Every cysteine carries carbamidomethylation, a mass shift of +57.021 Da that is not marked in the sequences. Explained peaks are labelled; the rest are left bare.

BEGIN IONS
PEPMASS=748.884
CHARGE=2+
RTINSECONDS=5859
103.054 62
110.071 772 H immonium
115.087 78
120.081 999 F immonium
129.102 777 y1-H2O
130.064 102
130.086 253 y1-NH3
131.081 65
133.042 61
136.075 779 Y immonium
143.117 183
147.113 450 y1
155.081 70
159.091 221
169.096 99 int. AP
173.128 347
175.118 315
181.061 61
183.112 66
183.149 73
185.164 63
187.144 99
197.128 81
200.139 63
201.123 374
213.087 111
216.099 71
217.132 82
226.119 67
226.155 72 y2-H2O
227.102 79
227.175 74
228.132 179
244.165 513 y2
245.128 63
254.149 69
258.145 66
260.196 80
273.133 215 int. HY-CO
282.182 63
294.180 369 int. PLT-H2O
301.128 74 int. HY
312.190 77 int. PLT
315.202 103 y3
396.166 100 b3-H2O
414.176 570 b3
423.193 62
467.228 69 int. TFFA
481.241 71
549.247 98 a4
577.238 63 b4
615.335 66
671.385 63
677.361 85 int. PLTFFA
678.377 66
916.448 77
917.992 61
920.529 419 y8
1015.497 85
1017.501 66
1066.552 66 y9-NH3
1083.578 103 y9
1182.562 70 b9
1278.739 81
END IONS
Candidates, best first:
* FEHYPLTFFAPK | fairly high
Mods: none; Chemical formula: C76H101N15O17; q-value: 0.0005; From protein: GPR158/179 extracellular domain-containing protein (MEDL_33437, A0A8S3SHR1); Location: 665-676; Taxon: Mytilus edulis; Observed mass: 1495.753 Da

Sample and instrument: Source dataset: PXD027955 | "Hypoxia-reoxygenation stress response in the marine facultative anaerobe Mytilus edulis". Source species: Mytilus edulis. Recorded for this sample: material: digestive gland mitochondria; extract: phosphoprotein enrichment; treatment: hypoxia-reoxygenation (10 min anoxia, 15 min reoxygenation). Proteolytic enzyme: trypsin. MS used: Q Exactive.